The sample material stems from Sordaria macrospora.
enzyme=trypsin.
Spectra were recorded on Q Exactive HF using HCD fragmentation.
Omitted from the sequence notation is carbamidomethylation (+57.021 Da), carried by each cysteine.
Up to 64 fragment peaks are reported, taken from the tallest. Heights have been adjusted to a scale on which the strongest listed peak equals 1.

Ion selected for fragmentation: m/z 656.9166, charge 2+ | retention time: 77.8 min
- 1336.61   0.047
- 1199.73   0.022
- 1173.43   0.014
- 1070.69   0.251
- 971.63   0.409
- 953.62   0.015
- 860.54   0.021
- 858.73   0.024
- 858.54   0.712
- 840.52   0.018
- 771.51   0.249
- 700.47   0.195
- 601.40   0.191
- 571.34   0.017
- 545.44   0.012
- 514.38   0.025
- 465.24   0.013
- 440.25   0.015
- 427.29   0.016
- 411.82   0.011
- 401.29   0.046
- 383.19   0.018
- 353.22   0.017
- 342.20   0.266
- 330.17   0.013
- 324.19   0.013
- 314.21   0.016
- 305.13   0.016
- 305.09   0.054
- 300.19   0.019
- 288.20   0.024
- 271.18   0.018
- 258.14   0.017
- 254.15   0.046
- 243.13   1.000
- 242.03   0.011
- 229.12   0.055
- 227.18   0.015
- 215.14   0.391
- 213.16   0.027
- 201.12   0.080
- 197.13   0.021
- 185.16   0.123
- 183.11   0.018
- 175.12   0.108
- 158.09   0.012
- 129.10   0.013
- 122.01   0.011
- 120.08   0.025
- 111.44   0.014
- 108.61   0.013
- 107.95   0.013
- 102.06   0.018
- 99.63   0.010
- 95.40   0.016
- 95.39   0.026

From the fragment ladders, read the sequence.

Neutral precursor mass: 1311.819 Da, from m/z 656.9166 at charge 2+.

y ladder as read from the C-terminus, with water plus a proton (19.018) as the base:
y1 175.12: +156.10 = R
y2 288.20: +113.08 = L/I
y3 401.29: +113.09 = L/I
y4 514.38: +113.09 = L/I
y5 601.40: +87.02 = S
y6 700.47: +99.07 = V
y7 771.51: +71.04 = A
y8 858.54: +87.03 = S
y9 971.63: +113.09 = L/I
y10 1070.69: +99.06 = V
y11 1199.73: +129.04 = E
Intact peptide (MH+) less the final y ion: 113.10 = L/I

b ions, from the N-terminus, starting at a proton (1.007):
b2 243.13: +242.12 = a gap, perhaps E + L/I, or K + N
b3 342.20: +99.07 = V

Matched peptide: LEVLSAVSLLIR. Calculated mass: 1311.813 Da. The mass differences alone cannot distinguish L from I.

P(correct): 99%
Assignments:
m/z 102.06: immonium E
m/z 158.09: y1-NH3
m/z 175.12: y1
m/z 183.11: int LS-H2O
m/z 185.16: int VL-CO
m/z 201.12: int LS
m/z 213.16: int VL
m/z 215.14: a2
m/z 227.18: int LL
m/z 229.12: int EV
m/z 243.13: b2
m/z 258.14: int SAV
m/z 271.18: y2-NH3
m/z 288.20: y2
m/z 300.19: int VLS
m/z 314.21: a3
m/z 324.19: b3-H2O
m/z 342.20: b3
m/z 401.29: y3
m/z 427.29: int SLLI
m/z 514.38: y4
m/z 601.40: y5
m/z 700.47: y6
m/z 771.51: y7
m/z 858.54: y8
m/z 953.62: y9-H2O
m/z 971.63: y9
m/z 1070.69: y10
m/z 1199.73: y11